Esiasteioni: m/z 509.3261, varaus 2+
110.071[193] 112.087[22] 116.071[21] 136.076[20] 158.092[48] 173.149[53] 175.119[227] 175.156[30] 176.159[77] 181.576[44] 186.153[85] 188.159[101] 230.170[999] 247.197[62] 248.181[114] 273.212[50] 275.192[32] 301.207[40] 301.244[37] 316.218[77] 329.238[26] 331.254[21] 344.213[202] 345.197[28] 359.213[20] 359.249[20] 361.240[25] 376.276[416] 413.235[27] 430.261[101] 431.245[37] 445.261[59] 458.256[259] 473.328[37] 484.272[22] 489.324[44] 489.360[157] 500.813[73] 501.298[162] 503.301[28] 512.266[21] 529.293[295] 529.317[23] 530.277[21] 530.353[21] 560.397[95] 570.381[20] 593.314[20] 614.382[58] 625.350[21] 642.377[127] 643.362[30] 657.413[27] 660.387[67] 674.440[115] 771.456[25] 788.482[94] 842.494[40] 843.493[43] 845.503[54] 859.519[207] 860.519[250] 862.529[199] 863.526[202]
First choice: [TMT6plex]-GGGGALK[TMT6plex], 95%
Mods: a TMT 6/10/11-plex tag on the N-terminus and a TMT 6/10/11-plex tag on K7 | Precursor error: -0.8 ppm | Bonds covered: 4 of 6 | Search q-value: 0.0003 | Species: Mus musculus | Neutral mass: 1016.638 Da | Residues the ladder does not order: G1-G2
Explained peaks: 230.17: whole tag; 376.28: y1; 529.29: b5; 458.26: b4; 344.21: b2; 501.30: a5; 489.36: y2; 642.38: b6; 674.44: y5; 430.26: a4; 560.40: y3; 316.22: a2; 500.81: p-17^2; 614.38: a6; 657.41: y5-17; 359.25: y1-17

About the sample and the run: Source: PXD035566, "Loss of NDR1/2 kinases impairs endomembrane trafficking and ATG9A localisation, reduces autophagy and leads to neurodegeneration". Sample: Mus musculus. Recorded for this sample: strain: C57BL/6J background; material: hippocampus; time: postnatal day 20; extract: total proteome (phospho-enrichment flow-through), high-pH reversed-phase fraction; tmt mix: 5 control and 5 Ndr1/2 double knockout hippocampi; fraction: high-pH fraction 4. The digesting enzyme was trypsin. The measurements used Orbitrap Eclipse as the mass spectrometer and HCD for fragmentation.